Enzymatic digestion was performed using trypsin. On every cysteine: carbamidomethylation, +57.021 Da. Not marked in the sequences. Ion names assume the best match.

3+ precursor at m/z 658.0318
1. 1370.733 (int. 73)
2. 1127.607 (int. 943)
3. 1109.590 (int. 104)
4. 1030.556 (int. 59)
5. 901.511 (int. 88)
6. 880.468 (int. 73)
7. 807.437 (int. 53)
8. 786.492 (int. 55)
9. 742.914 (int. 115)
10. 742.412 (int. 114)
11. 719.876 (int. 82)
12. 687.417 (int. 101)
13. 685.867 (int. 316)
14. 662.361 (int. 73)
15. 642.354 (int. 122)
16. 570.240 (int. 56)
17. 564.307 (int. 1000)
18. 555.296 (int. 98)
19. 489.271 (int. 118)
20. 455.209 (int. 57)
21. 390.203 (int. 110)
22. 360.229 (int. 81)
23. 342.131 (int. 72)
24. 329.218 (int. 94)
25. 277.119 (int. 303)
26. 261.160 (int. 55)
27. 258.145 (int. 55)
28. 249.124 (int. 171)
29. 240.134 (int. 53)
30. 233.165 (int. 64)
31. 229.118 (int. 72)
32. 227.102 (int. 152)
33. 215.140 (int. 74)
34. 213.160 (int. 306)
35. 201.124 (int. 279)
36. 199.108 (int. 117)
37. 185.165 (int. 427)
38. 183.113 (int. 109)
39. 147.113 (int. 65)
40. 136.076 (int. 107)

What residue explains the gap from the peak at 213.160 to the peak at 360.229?
The gap equals 147.069 and corresponds to phenylalanine (F), which has a residue mass of 147.068.

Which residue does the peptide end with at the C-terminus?
The residue is arginine (R).

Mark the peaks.
687.417 y(6)+, 786.492 y(7)+, 901.511 y(8)+, 1030.556 y(9)+, 1127.607 y(10)+, 564.307 y(10)++, 642.354 y(12)++, 1370.733 y(13)+, 685.867 y(13)++, 742.412 y(14)++, 880.468 y(16)++, 213.160 b(2)+, 360.229 b(3)+, 489.271 b(4)+, 742.914 b(14)++, 807.437 b(15)++, 1109.590 y(10)-H2O+, 555.296 y(10)-H2O++, 185.165 a(2)+, 183.113 int(IS-H2O), 199.108 int(PE-CO), 201.124 int(IS), 227.102 int(PE), 233.165 int(LF-CO), 240.134 int(KE-H2O), 249.124 int(FE-CO), 258.145 int(KE), 261.160 int(LF), 277.119 int(FE), 342.131 int(PED), 390.203 int(LFE)

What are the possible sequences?
VLFEISGVPEDVAKEALR
Posterior probability: 99%

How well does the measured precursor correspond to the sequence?
With a calculated m/z of 658.0298, the error comes to +3.0 ppm.

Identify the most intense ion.
m/z 564.307 is due to y(10)++, that is, the last 10 residues (PEDVAKEALR), charge 2+.

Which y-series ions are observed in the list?
y6, y7, y8, y9, y10, y12, y13, y14 and y16.